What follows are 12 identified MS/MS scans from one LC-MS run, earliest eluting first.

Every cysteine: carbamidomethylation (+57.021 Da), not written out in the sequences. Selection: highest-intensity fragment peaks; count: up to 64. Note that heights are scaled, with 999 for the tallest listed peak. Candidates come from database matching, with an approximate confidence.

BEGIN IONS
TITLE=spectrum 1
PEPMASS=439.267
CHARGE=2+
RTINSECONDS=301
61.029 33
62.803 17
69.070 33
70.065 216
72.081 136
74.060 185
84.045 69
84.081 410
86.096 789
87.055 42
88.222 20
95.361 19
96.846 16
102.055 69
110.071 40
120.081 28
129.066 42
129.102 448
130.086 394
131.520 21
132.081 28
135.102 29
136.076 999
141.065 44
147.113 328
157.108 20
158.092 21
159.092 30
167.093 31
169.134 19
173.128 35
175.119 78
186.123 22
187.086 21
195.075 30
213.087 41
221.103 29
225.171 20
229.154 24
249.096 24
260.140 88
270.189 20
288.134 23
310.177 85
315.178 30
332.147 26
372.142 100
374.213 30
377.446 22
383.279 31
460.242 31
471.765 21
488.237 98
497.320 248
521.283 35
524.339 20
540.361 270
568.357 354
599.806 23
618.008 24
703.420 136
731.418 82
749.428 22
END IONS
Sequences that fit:
1. RLINAYK 90%
Calculated monoisotopic mass: 876.5181 Da; Source protein: Guanylate kinase (gmk, P56103); Protein positions: 148-154; Species: Helicobacter pylori
Peaks accounted for: Imm-K-NH3 = 84.08, Imm-L/I = 86.10, Imm-N = 87.06, y1-H2O = 129.10, y1-NH3 = 130.09, Imm-Y = 136.08, y1 = 147.11, b2 = 270.19, y2 = 310.18, b3 = 383.28, b4 = 497.32, a5 = 540.36, b5 = 568.36, a6 = 703.42, b6 = 731.42

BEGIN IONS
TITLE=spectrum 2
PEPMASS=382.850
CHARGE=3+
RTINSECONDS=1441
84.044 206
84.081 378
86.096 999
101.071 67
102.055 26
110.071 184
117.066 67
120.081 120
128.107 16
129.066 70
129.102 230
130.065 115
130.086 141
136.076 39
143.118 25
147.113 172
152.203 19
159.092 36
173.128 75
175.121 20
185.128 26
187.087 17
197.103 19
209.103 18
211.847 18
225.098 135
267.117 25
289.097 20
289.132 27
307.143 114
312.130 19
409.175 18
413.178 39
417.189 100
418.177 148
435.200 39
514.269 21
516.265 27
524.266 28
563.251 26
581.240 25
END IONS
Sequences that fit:
1. TSHSWIQCK 98%
Calculated monoisotopic mass: 1145.5288 Da
Peaks accounted for: Imm-Q-NH3 = 84.04, Imm-K-NH3 = 84.08, Imm-L/I = 86.10, Imm-Q = 101.07, Imm-H = 110.07, y1-H2O = 129.10, y1-NH3 = 130.09, y1 = 147.11, Imm-W = 159.09, SH-CO internal = 197.10, SH internal = 225.10, QC internal = 289.10, y2-H2O = 289.13, y2 = 307.14, SHS internal = 312.13, b4 = 413.18, y3-H2O = 417.19, y3-NH3 = 418.18, y3 = 435.20, b5-H2O = 581.24

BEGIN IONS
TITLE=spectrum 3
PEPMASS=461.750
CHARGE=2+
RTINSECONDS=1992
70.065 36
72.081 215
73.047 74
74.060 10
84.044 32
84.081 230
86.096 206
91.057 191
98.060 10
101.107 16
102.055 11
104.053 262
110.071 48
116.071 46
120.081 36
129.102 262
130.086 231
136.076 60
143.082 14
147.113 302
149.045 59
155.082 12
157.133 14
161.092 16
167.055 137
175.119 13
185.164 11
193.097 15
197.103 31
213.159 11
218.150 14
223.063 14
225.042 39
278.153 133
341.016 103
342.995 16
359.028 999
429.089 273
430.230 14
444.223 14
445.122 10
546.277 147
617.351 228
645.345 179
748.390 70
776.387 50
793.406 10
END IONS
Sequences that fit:
1. GRGFAGVMK 90%
Calculated monoisotopic mass: 921.4855 Da; Source protein: Large ribosomal subunit protein uL3 (rplC, P56031); Protein positions: 102-110; Species: Helicobacter pylori
Peaks accounted for: Imm-V = 72.08, Imm-K-NH3 = 84.08, Imm-K = 101.11, Imm-M = 104.05, Imm-F = 120.08, y1-H2O = 129.10, y1-NH3 = 130.09, y1 = 147.11, b2-NH3 = 197.10, y2 = 278.15, b6 = 546.28, a7 = 617.35, b7 = 645.35, a8 = 748.39, b8 = 776.39

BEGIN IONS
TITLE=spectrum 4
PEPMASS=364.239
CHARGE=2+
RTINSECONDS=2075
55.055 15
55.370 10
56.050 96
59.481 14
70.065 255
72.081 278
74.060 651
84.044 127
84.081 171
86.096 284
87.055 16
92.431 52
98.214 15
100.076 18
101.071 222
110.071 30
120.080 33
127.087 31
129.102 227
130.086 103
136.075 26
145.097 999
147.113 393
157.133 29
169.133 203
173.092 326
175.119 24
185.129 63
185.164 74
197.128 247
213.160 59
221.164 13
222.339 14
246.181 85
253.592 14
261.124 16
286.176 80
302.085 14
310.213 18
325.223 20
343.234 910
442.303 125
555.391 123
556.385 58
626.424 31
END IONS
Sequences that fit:
1. TALVPVK 99%
Calculated monoisotopic mass: 726.4640 Da
Peaks accounted for: Imm-P = 70.07, Imm-V = 72.08, a1 = 74.06, Imm-K-NH3 = 84.08, Imm-L/I = 86.10, y1-H2O = 129.10, y1-NH3 = 130.09, a2 = 145.10, y1 = 147.11, AL-CO internal = 157.13, VP-CO internal = 169.13, b2 = 173.09, AL internal = 185.13, LV-CO internal = 185.16, VP internal = 197.13, LV internal = 213.16, y2 = 246.18, b3 = 286.18, LVP internal = 310.21, y3-H2O = 325.22, y3 = 343.23, y4 = 442.30, y5 = 555.39, y6 = 626.42

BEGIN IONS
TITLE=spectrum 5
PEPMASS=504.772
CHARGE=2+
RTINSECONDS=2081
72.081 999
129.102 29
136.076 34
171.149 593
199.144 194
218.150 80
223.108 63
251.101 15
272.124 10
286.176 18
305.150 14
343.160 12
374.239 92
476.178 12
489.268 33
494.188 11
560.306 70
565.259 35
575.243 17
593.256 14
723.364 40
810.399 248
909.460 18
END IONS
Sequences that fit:
1. VVSYADGVAK 99%
Calculated monoisotopic mass: 1007.5288 Da; Source protein: ATP synthase subunit alpha (atpA, P55987); Protein positions: 32-41; Species: Helicobacter pylori
Peaks accounted for: Imm-V = 72.08, y1-H2O = 129.10, Imm-Y = 136.08, a2 = 171.15, b2 = 199.14, y2 = 218.15, SY-CO internal = 223.11, SY internal = 251.10, DGV internal = 272.12, b3 = 286.18, ADGV internal = 343.16, y4 = 374.24, y5 = 489.27, y6 = 560.31, y7 = 723.36, y8 = 810.40, y9 = 909.46

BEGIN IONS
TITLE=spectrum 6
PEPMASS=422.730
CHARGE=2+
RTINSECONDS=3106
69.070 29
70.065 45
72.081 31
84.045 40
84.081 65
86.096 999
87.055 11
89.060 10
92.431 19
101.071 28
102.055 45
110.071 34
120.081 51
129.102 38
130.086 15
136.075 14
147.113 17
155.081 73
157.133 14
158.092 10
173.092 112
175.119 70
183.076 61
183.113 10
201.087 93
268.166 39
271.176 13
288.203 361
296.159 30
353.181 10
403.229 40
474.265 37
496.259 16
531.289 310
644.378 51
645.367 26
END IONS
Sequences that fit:
1. EAIGADLR 99%
Calculated monoisotopic mass: 843.4450 Da; Source protein: Dihydroorotate dehydrogenase (quinone) (pyrD, O25655); Protein positions: 344-351; Species: Helicobacter pylori
Peaks accounted for: Imm-E-H2O = 84.05, Imm-L/I = 86.10, a1 = 102.06, y1-NH3 = 158.09, a2 = 173.09, y1 = 175.12, b2-H2O = 183.08, b2 = 201.09, y2-NH3 = 271.18, y2 = 288.20, b3-H2O = 296.16, b4-H2O = 353.18, y3 = 403.23, y4 = 474.27, y5 = 531.29, y6 = 644.38

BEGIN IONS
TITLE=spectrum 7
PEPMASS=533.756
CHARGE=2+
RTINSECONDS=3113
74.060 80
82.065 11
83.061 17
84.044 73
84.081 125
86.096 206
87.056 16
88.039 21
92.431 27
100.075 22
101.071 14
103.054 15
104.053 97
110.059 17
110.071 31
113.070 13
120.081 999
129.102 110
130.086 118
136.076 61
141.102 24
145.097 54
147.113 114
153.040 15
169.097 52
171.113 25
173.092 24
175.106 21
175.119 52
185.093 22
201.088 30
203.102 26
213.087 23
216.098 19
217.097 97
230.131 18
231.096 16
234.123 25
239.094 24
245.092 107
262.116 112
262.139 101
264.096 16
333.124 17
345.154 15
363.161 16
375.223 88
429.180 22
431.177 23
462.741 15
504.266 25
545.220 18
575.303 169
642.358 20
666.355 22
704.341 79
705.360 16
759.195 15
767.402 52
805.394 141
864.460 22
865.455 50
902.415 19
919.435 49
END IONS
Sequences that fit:
1. FNTEAEIDK 99%
Calculated monoisotopic mass: 1065.4979 Da; Source protein: Cysteine desulfurase IscS (iscS, O25008); Protein positions: 360-368; Species: Helicobacter pylori
Peaks accounted for: Imm-T = 74.06, Imm-E-H2O = 84.04, Imm-K-NH3 = 84.08, Imm-L/I = 86.10, Imm-N = 87.06, Imm-D = 88.04, Imm-F = 120.08, y1-H2O = 129.10, y1-NH3 = 130.09, y1 = 147.11, EA-CO internal = 173.09, EA internal = 201.09, TE-CO internal = 203.10, TE-H2O internal = 213.09, NT internal = 216.10, TE internal = 231.10, a2 = 234.12, b2-NH3 = 245.09, b2 = 262.12, y2 = 262.14, b3-H2O = 345.15, y3 = 375.22, TEAE internal = 431.18, y4 = 504.27, y5 = 575.30, y6 = 704.34, y7 = 805.39, y8-NH3 = 902.42, y8 = 919.44

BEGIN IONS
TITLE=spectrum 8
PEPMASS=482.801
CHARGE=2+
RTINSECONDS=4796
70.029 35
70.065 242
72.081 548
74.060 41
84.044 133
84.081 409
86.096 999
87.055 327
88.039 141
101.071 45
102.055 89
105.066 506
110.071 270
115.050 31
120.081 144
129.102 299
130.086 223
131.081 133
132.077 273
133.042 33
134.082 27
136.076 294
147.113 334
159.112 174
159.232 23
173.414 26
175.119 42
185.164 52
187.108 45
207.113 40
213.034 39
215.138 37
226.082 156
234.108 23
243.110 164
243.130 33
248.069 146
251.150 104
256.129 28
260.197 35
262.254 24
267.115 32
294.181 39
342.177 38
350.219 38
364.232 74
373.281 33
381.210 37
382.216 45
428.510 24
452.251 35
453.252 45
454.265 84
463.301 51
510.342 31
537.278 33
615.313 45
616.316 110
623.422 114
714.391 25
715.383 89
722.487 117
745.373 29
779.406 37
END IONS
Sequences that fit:
1. NQVLHLIK 99%
Calculated monoisotopic mass: 963.5866 Da
Peaks accounted for: Imm-V = 72.08, Imm-Q-NH3 = 84.04, Imm-K-NH3 = 84.08, Imm-L/I = 86.10, a1 = 87.06, Imm-Q = 101.07, Imm-H = 110.07, y1-H2O = 129.10, y1-NH3 = 130.09, y1 = 147.11, b2-NH3 = 226.08, b2 = 243.11, LH internal = 251.15, y2 = 260.20, b3 = 342.18, VLH internal = 350.22, LHL internal = 364.23, y3 = 373.28, VLHL internal = 463.30, y4 = 510.34, y5 = 623.42, y6 = 722.49

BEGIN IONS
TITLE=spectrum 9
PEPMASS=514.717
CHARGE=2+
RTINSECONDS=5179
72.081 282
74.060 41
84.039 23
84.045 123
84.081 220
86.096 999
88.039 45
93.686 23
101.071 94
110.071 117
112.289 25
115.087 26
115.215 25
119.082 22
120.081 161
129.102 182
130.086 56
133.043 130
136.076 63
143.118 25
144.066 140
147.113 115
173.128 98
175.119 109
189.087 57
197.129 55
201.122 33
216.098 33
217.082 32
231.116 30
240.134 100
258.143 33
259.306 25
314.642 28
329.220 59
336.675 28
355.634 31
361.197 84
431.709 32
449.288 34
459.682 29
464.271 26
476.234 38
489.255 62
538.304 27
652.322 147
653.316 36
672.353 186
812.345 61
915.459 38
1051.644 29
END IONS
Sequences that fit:
1. DTCYQWR 90%
Calculated monoisotopic mass: 1027.4182 Da
Peaks accounted for: Imm-T = 74.06, Imm-Q-NH3 = 84.05, a1 = 88.04, Imm-Q = 101.07, Imm-C(cam) = 133.04, Imm-Y = 136.08, y1 = 175.12, a2 = 189.09, b2 = 217.08, y2 = 361.20, y3 = 489.26, y4 = 652.32, y5 = 812.35

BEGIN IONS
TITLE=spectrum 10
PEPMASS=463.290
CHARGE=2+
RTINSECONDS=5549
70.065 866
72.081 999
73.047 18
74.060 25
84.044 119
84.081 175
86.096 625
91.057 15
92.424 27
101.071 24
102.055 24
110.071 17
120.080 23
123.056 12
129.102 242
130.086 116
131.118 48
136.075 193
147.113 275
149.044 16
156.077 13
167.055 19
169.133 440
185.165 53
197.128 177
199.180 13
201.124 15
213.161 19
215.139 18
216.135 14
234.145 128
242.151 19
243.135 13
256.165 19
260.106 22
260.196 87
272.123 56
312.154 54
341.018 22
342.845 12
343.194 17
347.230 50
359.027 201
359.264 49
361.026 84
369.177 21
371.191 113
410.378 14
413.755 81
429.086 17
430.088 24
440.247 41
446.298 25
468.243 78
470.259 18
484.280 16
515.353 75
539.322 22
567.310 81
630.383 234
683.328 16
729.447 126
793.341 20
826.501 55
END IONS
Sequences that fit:
1. VPVDGVVIK 99%
Calculated monoisotopic mass: 924.5644 Da; Source protein: Cadmium, zinc and cobalt-transporting ATPase (cadA, Q9ZL53); Protein positions: 221-229; Species: Helicobacter pylori
Peaks accounted for: Imm-P = 70.07, Imm-V = 72.08, Imm-K-NH3 = 84.08, Imm-L/I = 86.10, y1-H2O = 129.10, y1-NH3 = 130.09, y1 = 147.11, a2 = 169.13, VI-CO internal = 185.17, b2 = 197.13, VI internal = 213.16, GVV internal = 256.17, y2 = 260.20, VDG internal = 272.12, PVD internal = 312.15, y3 = 359.26, PVDG internal = 369.18, VDGV internal = 371.19, y8++ = 413.76, a5 = 440.25, b5 = 468.24, y5 = 515.35, b6 = 567.31, y6 = 630.38, y7 = 729.45, y8 = 826.50

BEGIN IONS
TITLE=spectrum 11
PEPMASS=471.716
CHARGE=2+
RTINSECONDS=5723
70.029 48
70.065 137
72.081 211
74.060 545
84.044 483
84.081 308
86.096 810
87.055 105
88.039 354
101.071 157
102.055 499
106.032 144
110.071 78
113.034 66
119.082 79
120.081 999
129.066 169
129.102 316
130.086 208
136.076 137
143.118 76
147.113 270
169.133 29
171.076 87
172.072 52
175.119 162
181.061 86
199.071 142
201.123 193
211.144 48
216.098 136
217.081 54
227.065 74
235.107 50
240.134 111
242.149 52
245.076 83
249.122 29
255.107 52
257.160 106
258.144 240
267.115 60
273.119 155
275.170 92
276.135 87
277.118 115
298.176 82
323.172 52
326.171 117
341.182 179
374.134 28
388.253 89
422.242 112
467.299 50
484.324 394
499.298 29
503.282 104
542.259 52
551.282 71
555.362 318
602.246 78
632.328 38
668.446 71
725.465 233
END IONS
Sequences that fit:
1. EDFEFQK 99%
Calculated monoisotopic mass: 941.4131 Da; Source protein: D-glycero-beta-D-manno-heptose-1,7-bisphosphate 7-phosphatase (gmhB, O25531); Protein positions: 26-32; Species: Helicobacter pylori
Peaks accounted for: Imm-E-H2O = 84.04, Imm-K-NH3 = 84.08, Imm-D = 88.04, Imm-Q = 101.07, a1 = 102.06, Imm-F = 120.08, y1-H2O = 129.10, y1-NH3 = 130.09, y1 = 147.11, a2 = 217.08, b2-H2O = 227.07, b2 = 245.08, y2-H2O = 257.16, y2-NH3 = 258.14, y2 = 275.17, b3-H2O = 374.13, y3 = 422.24, y4 = 551.28

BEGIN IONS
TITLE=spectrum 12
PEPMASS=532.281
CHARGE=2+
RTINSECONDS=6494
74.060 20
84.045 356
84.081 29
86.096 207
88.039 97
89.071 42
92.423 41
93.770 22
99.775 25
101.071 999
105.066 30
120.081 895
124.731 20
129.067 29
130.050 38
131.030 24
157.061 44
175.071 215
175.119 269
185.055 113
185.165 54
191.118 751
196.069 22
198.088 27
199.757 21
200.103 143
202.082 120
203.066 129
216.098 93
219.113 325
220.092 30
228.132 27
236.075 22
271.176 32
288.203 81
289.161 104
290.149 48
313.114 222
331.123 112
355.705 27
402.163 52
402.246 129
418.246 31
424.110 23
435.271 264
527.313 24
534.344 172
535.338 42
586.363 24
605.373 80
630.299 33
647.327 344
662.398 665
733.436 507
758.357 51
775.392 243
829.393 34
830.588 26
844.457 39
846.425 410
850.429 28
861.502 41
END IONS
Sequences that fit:
1. NSEAFLNLR 99%
Calculated monoisotopic mass: 1062.5458 Da; Source protein: Radical SAM protein (BIZ48_05000, A0A1Q9J8S0); Protein positions: 140-148; Species: Helicobacter pylori
Peaks accounted for: Imm-E-H2O = 84.05, Imm-L/I = 86.10, Imm-F = 120.08, y1 = 175.12, b2-NH3 = 185.06, b2 = 202.08, y2-NH3 = 271.18, y2 = 288.20, b3-H2O = 313.11, b3 = 331.12, b4 = 402.16, y3 = 402.25, y5 = 662.40, y6 = 733.44

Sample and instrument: The sample: organism: Helicobacter pylori. Digestion was done with trypsin.